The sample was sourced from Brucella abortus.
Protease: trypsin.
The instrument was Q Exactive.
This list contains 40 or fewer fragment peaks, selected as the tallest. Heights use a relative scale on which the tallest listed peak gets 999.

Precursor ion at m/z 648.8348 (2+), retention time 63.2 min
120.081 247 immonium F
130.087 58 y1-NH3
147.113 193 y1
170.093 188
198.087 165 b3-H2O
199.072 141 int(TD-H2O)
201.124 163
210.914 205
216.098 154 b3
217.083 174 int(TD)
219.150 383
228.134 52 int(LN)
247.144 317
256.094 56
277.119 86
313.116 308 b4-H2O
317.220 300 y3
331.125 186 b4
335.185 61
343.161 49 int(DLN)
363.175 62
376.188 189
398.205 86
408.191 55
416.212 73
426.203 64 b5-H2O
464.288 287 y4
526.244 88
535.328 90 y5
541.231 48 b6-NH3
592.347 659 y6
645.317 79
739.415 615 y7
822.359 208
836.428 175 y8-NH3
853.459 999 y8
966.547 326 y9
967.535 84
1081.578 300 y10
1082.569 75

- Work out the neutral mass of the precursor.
  It is 1295.655 Da, since (m/z − 1.00728) × 2 gives that value.

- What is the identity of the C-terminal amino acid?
  It is lysine (K).

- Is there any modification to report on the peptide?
  Nope.

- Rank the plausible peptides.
  GGTDLNFGAFGLK (confidence 0.99)

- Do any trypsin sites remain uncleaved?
  Count: 0.